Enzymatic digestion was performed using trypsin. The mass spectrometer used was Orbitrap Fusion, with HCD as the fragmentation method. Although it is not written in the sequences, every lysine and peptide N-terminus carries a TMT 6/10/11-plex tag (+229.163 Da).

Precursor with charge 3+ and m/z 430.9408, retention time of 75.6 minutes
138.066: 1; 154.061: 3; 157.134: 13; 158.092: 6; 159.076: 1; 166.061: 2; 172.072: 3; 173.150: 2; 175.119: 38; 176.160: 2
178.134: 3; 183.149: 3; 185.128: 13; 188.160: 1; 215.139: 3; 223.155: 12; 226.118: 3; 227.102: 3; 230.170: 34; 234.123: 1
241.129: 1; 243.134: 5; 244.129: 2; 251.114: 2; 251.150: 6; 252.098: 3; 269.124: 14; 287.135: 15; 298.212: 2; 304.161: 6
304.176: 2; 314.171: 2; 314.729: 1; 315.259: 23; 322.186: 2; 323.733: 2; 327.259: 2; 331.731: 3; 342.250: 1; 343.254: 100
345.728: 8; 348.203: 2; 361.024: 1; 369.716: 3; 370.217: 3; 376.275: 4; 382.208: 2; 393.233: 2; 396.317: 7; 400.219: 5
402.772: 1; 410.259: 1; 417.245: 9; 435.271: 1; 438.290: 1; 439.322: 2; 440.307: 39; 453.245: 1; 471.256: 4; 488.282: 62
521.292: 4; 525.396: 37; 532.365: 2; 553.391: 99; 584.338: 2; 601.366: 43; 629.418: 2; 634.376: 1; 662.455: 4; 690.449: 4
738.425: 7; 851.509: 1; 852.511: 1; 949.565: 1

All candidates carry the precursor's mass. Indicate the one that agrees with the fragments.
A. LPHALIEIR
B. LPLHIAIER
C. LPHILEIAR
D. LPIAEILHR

B fits best.

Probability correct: 0.99
Fragment annotation:
157.134 int. IA-CO
158.092 y1-NH3
175.119 y1
185.128 int. IA
215.139 int. IE-CO
223.155 int. LH-CO
230.170 whole tag
243.134 int. IE
251.150 int. LH
287.135 y2-NH3
298.212 int. IAI
304.161 y2
314.171 int. AIE
315.259 a1
322.186 int. HIA
343.254 b1
345.728 b4++
348.203 int. PLH
369.716 y6++
400.219 y3-NH3
417.245 y3
435.271 int. LHIA
440.307 b2
471.256 y4-NH3
488.282 y4
525.396 a3
553.391 b3
584.338 y5-NH3
601.366 y5
662.455 a4
690.449 b4
738.425 y6
851.509 y7